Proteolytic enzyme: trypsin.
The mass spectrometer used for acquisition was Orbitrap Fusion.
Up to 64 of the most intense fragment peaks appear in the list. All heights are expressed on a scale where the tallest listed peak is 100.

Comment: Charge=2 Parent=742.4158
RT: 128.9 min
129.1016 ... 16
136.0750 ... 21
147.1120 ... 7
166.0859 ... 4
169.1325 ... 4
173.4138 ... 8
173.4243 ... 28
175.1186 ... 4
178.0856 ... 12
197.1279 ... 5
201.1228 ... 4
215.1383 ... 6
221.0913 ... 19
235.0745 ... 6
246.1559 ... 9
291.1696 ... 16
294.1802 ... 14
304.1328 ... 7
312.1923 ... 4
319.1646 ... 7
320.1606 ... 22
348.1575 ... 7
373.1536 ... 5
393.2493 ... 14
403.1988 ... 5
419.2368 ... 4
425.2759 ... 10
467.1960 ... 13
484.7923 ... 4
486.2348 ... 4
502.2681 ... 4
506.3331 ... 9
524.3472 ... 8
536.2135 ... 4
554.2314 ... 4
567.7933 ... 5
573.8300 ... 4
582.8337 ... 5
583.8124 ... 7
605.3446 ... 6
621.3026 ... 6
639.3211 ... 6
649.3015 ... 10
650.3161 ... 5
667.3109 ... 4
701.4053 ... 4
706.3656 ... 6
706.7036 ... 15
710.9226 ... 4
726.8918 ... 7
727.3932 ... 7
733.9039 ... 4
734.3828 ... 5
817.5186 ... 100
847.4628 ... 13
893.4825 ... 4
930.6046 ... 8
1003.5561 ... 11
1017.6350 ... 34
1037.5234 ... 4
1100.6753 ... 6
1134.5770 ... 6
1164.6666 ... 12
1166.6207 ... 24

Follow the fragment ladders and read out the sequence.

A neutral mass of 1482.817 Da follows from the precursor at m/z 742.4158 with charge 2+.

y series, C-terminal end first, starting from the mass of water plus a proton (19.018):
y1 147.1120: +128.0942 = K
y2 294.1802: +147.0682 = F
y3 393.2493: +99.0691 = V
y4 506.3331: +113.0838 = L/I
y? 817.5186: +311.1855 = an open gap
y? 930.6046: +113.0860 = L/I
y? 1017.6350: +87.0304 = S
y? 1164.6666: +147.0316 = M(+15.99)
Last y -> MH+ (whole peptide): 319.16 = possibly R + Y (order not shown)

b ladder (N-terminus first), start = proton (1.007):
b2 221.0913: +220.0840 = possibly G + Y (order not shown)
b3 320.1606: +99.0693 = V
b4 467.1960: +147.0354 = M(+15.99)
b5 554.2314: +87.0354 = S
b6 667.3109: +113.0795 = L/I

What the steps support is [gap 220.0840]VM(ox)SL[gap 311.1855]LVFK; they leave the rest open. Leu and Ile weigh the same, so both are written L.

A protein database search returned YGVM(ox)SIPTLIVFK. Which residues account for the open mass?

220.0840 = YG (calculated 220.085)
311.1855 = PTL (calculated 311.185)
The whole peptide comes to 1482.816 Da, against 1482.817 measured.

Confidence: 0.99
Identified fragments: y1 at 147.1120, y2 at 294.1802, y3 at 393.2493, y4 at 506.3331, y7 at 817.5186, y8 at 930.6046, y9 at 1017.6350, y10 at 1164.6666, y10++ at 582.8337, b2 at 221.0913, b3 at 320.1606, b4 at 467.1960, b5 at 554.2314, b6 at 667.3109, y1-H2O at 129.1016, y10-CH4SO at 1100.6753, y10-H2O++ at 573.8300, b4-CH4SO at 403.1988, b5-H2O at 536.2135, b6-H2O at 649.3015, a6 at 639.3211, p-NH3++ at 733.9039, int. TL-H2O at 197.1279, int. SI at 201.1228, int. TL at 215.1383, int. M(ox)S at 235.0745, int. GVM(ox) at 304.1328, int. IPT at 312.1923, int. M(ox)SI at 348.1575, int. IPTL at 425.2759, int. PTLIV at 524.3472, imm(Y) at 136.0750